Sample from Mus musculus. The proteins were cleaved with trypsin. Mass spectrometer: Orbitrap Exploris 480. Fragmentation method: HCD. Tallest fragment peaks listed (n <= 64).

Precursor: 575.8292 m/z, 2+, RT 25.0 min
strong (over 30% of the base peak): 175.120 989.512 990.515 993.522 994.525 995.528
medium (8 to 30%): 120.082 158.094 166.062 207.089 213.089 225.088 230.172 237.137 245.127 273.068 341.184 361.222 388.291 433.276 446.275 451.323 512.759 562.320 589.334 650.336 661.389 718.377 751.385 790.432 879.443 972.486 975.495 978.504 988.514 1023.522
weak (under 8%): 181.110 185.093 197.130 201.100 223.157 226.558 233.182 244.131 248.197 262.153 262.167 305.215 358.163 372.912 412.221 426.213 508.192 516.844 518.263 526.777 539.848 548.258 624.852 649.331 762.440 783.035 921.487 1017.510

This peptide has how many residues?
It contains 7 residues.

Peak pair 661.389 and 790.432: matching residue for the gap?
The gap equals 129.043 and corresponds to glutamate (E), which has a residue mass of 129.043.

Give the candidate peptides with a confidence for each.
(tmtpro)-QEVEVSR
ID confidence: 0.99

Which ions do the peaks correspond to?
ion	m/z
y1-NH3	158.094
y1	175.120
y2-NH3	245.127
y2	262.153
whole tag	305.215
internal EVE	358.163
y3	361.222
b1	433.276
b2	562.320
y5	589.334
b3	661.389
y6	718.377
a4	762.440
b4	790.432

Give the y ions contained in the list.
y1, y2, y3, y5 and y6.

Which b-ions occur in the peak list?
b1, b2, b3 and b4.

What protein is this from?
Ubiquitin carboxyl-terminal hydrolase 10 (Usp10, P52479), residues 659 to 665.